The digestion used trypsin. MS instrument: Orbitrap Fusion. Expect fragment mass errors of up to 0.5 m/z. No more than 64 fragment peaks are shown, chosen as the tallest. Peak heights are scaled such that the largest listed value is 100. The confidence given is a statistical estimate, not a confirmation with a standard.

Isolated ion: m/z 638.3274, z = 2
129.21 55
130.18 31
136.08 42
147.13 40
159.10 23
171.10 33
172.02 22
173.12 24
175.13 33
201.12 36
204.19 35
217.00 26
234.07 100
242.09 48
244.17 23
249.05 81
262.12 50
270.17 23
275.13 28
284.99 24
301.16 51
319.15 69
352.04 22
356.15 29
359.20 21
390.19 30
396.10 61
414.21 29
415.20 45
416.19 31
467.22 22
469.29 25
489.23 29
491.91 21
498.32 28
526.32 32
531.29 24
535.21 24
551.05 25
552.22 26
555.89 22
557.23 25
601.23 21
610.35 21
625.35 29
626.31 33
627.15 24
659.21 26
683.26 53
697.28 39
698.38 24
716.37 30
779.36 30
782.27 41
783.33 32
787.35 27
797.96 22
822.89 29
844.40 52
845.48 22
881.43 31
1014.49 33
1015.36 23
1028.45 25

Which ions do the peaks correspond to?
mz,ion
147.13,y1
204.19,y2
234.07,a2
244.17,b2-H2O
262.12,b2
275.13,y3
301.16,b3-H2O
319.15,b3
390.19,y4
414.21,b4-H2O
415.20,b4-NH3
489.23,y5
626.31,y6
697.28,y7
787.35,b7
844.40,y8
845.48,y8 iso1
1014.49,y10
1015.36,y10 iso1

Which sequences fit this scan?
NFGIFAHVDAGK
P(correct): 99%

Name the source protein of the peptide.
Elongation factor G 2 (fusA2, Q10W80), residues 10 to 21.

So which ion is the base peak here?
Ion a2 is the peak at m/z 234.07: the first 2 residues (NF), charge 1+, minus CO.

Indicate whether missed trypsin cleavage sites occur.
Count: 0.

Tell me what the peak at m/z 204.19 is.
What appears at m/z 204.19 is y2, namely the last 2 residues (GK), charge 1+.